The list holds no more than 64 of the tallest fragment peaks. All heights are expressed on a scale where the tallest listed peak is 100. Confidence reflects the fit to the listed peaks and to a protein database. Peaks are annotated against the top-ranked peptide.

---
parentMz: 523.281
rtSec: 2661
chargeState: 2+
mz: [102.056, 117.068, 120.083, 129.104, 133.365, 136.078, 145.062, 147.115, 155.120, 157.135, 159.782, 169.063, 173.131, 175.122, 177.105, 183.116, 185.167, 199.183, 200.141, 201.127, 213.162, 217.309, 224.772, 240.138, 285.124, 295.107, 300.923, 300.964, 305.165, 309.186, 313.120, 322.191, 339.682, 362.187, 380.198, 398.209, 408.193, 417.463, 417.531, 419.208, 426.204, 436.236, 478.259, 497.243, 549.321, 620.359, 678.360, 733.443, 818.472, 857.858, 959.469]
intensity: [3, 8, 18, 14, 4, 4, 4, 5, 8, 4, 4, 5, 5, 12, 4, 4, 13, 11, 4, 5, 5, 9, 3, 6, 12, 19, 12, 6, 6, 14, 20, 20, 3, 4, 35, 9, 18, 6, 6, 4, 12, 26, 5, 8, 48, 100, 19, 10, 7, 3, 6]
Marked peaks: y1 at 175.122; y2 at 322.191; y3 at 436.236; y4 at 549.321; y5 at 620.359; y6 at 733.443; b2 at 169.063; b4 at 313.120; b5 at 426.204; b6 at 497.243; y2-NH3 at 305.165; y3-NH3 at 419.208; b4-H2O at 295.107; b5-H2O at 408.193; a4 at 285.124; a5 at 398.209; GS-CO internal at 117.068; GS internal at 145.062; SI-CO internal at 173.131; SI-H2O internal at 183.116; SI internal at 201.127; imm(E) at 102.056; imm(F) at 120.083
Possible peptides:
#1 (-18.01)-EGGSIALNFR | more likely than not
Precursor neutral mass: 1044.547 Da

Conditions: Conditions of this sample: material: bacterial cells; medium: meat simulation medium; time: exponential growth phase. enzyme=trypsin. MS2 spectra: HCD, acquired on Q Exactive HF-X.